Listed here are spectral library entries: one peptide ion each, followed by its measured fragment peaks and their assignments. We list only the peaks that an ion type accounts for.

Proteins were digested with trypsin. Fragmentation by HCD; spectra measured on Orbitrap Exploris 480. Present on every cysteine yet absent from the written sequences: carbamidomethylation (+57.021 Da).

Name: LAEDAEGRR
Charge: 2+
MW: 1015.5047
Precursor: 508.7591
294.664 ... 100 = y5++
175.119 ... 50 = y1
157.133 ... 45 = a2
185.128 ... 43 = b2
452.216 ... 39 = y8++
815.364 ... 33 = y7-NH3
352.177 ... 30 = y6++
500.252 ... 27 = p-NH3++
886.400 ... 26 = y8-NH3
416.699 ... 21 = y7++
499.755 ... 20 = p-H2O++
686.321 ... 18 = y6-NH3
842.398 ... 15 = b8
102.055 ... 15 = imm E
388.242 ... 14 = y3
112.087 ... 14 = imm R-NH3
832.386 ... 14 = y7
703.353 ... 13 = y6
571.295 ... 12 = y5-NH3
588.322 ... 11 = y5
903.426 ... 9 = y8
371.216 ... 9 = y3-NH3
814.389 ... 8 = y7-H2O
201.087 ... 8 = int. AE
429.196 ... 7 = b4
316.113 ... 6 = int. AED
173.092 ... 6 = int. AE-CO
314.170 ... 5 = b3
259.144 ... 5 = y4++
$$$$
Estimated confidence: 99%

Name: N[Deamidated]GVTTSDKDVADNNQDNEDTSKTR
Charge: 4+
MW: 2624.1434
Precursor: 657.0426
785.350 ... 100 = y21+++
244.128 ... 55 = a3
804.348 ... 53 = y14++
272.123 ... 47 = b3
1065.479 ... 43 = y9
751.664 ... 42 = y20+++
711.316 ... 40 = y12++
173.055 ... 39 = b2
768.829 ... 38 = y13++
717.983 ... 37 = y19+++
533.244 ... 36 = y9++
654.294 ... 35 = y11++
950.450 ... 33 = y8
919.398 ... 32 = b9
707.370 ... 32 = y6
276.167 ... 27 = y2
588.761 ... 24 = y10-NH3++
597.272 ... 24 = y10++
592.342 ... 21 = y5
911.397 ... 21 = y16++
475.729 ... 21 = y8++
373.171 ... 20 = b4
836.409 ... 20 = y7
795.834 ... 19 = y14-NH3++
203.102 ... 19 = int. TT
145.060 ... 18 = a2
760.318 ... 18 = y13-NH3++
933.423 ... 18 = y8-NH3
355.160 ... 17 = b4-H2O
702.806 ... 17 = y12-NH3++
1018.469 ... 16 = b10
296.674 ... 16 = y5++
491.293 ... 15 = y4
1076.475 ... 14 = y19++
1048.453 ... 14 = y9-NH3
201.123 ... 13 = int. VT
853.883 ... 13 = y15++
345.176 ... 12 = a4
645.288 ... 12 = y11-H2O++
645.781 ... 12 = y11-NH3++
901.385 ... 11 = b9-H2O
175.119 ... 11 = y1
1047.473 ... 11 = y9-H2O
$$$$
Estimated confidence: 98%

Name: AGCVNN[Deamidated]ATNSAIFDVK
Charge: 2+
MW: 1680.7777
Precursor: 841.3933
289.096 ... 100 = b3
1294.628 ... 88 = y12
1180.587 ... 62 = y11
994.520 ... 59 = y9
133.043 ... 41 = imm C(cam)
508.277 ... 38 = y4
1065.554 ... 35 = y10
147.113 ... 30 = y1
246.181 ... 25 = y2
120.081 ... 23 = imm F
893.473 ... 20 = y8
779.432 ... 18 = y7
129.102 ... 18 = y1-H2O
1393.698 ... 16 = y13
1277.602 ... 16 = y12-NH3
361.209 ... 15 = y3
261.101 ... 13 = a3
388.164 ... 13 = b4
360.169 ... 12 = a4
362.168 ... 11 = int. FDV
$$$$
Estimated confidence: 98%

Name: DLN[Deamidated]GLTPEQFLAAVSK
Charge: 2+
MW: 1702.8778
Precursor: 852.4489
1089.592 ... 100 = y10
1190.641 ... 39 = y11
201.123 ... 24 = a2
329.181 ... 23 = int. AAVS
229.118 ... 18 = b2
234.145 ... 16 = y2
401.167 ... 15 = b4
545.299 ... 13 = y10++
615.305 ... 12 = b6
595.824 ... 11 = y11++
475.284 ... 9 = y5
514.252 ... 9 = b5
286.139 ... 8 = int. LN[Deamidated]G
129.103 ... 8 = y1-H2O
486.254 ... 7 = a5
147.112 ... 7 = y1
843.941 ... 7 = p-NH3++
729.882 ... 6 = y14-NH3++
1360.748 ... 6 = y13
404.251 ... 6 = y4
387.190 ... 6 = int. N[Deamidated]GLT
597.295 ... 5 = b6-H2O
258.144 ... 5 = int. AVS
$$$$
Estimated confidence: 99%